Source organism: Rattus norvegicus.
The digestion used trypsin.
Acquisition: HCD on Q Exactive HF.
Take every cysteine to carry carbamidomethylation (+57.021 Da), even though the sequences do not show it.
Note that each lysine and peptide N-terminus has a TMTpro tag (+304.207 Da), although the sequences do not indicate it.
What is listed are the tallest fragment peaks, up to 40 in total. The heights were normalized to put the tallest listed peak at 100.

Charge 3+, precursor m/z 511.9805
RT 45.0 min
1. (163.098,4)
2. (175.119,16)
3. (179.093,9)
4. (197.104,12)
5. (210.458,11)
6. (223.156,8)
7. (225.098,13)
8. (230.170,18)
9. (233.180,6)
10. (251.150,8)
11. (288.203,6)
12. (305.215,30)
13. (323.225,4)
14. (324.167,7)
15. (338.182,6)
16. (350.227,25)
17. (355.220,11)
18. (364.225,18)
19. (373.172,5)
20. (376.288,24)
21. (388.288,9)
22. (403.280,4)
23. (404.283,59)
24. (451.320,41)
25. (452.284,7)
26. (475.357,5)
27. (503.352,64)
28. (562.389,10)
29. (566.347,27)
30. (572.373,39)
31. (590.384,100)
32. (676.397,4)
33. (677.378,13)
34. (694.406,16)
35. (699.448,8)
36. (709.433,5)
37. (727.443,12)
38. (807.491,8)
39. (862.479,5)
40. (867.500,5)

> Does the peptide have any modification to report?
None to report.

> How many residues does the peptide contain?
Residues: 8.

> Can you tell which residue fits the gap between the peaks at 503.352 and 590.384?
The gap is 87.032, which matches serine (S), residue mass 87.032.

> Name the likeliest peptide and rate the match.
- VVSHLQDK - 0.99

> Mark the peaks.
- 451.320: y1+
- 566.347: y2+
- 694.406: y3+
- 807.491: y4+
- 404.283: b1+
- 503.352: b2+
- 590.384: b3+
- 727.443: b4+
- 364.225: b4++
- 676.397: y3-H2O+
- 677.378: y3-NH3+
- 572.373: b3-H2O+
- 709.433: b4-H2O+
- 355.220: b4-H2O++
- 376.288: a1+
- 475.357: a2+
- 562.389: a3+
- 699.448: a4+
- 197.104: int. SH-CO
- 223.156: int. HL-CO
- 225.098: int. SH
- 251.150: int. HL
- 324.167: int. VSH
- 338.182: int. SHL
- 305.215: intact tag

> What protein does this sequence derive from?
Retinol dehydrogenase 7 (Rdh7, P55006), residues 23 to 30; number of other genes with the same peptide: 2.

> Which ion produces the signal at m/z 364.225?
The signal at m/z 364.225 is annotated b4++: the first 4 residues (VVSH), charge 2+.